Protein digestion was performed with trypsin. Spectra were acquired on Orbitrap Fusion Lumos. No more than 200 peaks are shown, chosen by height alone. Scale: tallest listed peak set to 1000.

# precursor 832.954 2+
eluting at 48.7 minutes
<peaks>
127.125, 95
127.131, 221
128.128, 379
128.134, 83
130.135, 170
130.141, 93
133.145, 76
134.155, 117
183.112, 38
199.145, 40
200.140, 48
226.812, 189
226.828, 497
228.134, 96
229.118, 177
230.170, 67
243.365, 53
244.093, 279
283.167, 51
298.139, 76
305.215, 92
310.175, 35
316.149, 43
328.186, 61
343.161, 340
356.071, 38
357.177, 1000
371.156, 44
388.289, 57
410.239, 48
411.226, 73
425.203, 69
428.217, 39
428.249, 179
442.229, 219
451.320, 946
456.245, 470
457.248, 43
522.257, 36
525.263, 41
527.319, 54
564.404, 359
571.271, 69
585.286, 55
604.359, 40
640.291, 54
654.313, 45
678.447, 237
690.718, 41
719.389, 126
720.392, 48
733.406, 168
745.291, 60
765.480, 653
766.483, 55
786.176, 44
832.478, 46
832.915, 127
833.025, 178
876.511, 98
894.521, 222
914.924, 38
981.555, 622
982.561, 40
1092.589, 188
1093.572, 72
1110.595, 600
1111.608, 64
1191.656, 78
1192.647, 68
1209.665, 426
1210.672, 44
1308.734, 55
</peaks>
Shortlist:
  IDQVVESESNLK[TMTpro] - 99%
Formula: C65[13C]7H122N16[15N]2O26; Cleavages seen: 10 of 11; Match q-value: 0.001; Neutral mass: 1663.893 Da
What each peak is: 451.320: y1 +K[TMTpro], 564.404: y2 +L, 678.447: y3 +N, 765.480: y4 +S, 894.521: y5 +E, 981.555: y6 +S, 1110.595: y7 +E, 1209.665: y8 +V, 1308.734: y9 +V, 229.118: b2 +ID, 357.177: b3 +Q, 456.245: b4 +V, 876.511: y5-H2O, 1092.589: y7-H2O, 1093.572: y7-NH3, 1191.656: y8-H2O, 428.249: a4, 199.145: int(VV), 200.140: int(QV-CO), 228.134: int(QV), 244.093: int(DQ), 298.139: int(VES-H2O), 310.175: int(VVE-H2O), 316.149: int(VES), 328.186: int(VVE), 343.161: int(DQV), 442.229: int(DQVV), 305.215: tag ion, 127.125: tag reporter, 127.131: tag reporter, 128.128: tag reporter, 128.134: tag reporter, 130.135: tag reporter, 130.141: tag reporter, 133.145: tag reporter, 134.155: tag reporter, 457.248: b4 iso1, 766.483: y4 iso1, 982.561: y6 iso1, 1111.608: y7 iso1, 1210.672: y8 iso1